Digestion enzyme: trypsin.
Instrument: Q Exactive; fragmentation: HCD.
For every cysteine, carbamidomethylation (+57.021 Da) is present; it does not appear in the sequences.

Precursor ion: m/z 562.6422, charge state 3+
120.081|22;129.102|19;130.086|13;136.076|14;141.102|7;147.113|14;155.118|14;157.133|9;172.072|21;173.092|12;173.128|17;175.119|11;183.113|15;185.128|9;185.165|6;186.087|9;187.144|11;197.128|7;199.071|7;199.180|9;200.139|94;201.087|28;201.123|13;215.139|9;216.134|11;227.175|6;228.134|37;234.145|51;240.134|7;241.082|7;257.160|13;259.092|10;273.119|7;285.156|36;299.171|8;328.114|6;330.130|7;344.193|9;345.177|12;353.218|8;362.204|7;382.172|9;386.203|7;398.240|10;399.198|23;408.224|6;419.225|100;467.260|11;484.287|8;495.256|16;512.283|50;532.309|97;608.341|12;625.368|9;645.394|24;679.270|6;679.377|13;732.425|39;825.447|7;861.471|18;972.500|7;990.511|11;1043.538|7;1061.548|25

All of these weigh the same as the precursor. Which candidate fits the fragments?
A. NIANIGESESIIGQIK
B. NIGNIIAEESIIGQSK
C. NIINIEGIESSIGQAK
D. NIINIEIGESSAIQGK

Option B. b and y ions matched in the spectrum: 3 for A, 16 for B, 2 for C and 2 for D.

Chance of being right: 0.99
Marked peaks: {"129.10": "y1-H2O", "130.09": "y1-NH3", "147.11": "y1", "157.13": "internal IA-CO", "172.07": "internal GN", "173.09": "y3-NH3²⁺", "173.13": "internal SI-CO", "183.11": "internal SI-H2O", "185.13": "internal IA", "186.09": "internal GQ", "199.18": "internal II-CO", "200.14": "a2", "201.09": "internal AE", "201.12": "internal SI", "216.13": "y2-H2O", "227.18": "internal II", "228.13": "b2", "234.15": "y2", "241.08": "internal EE-H2O", "257.16": "a3", "259.09": "internal EE", "273.12": "internal GQS", "285.16": "b3", "299.17": "internal IGQ", "330.13": "internal AEE", "344.19": "y3-H2O", "345.18": "y3-NH3", "362.20": "y3", "382.17": "b4-NH3", "386.20": "internal IGQS", "398.24": "internal IGNI", "399.20": "b4", "419.23": "y4", "484.29": "a5", "495.26": "b5-NH3", "512.28": "b5", "532.31": "y5", "608.34": "b6-NH3", "625.37": "b6", "645.39": "y6", "679.38": "b7-NH3", "732.43": "y7", "825.45": "b8", "861.47": "y8", "972.50": "y9-H2O", "990.51": "y9", "1043.54": "y10-H2O", "1061.55": "y10"}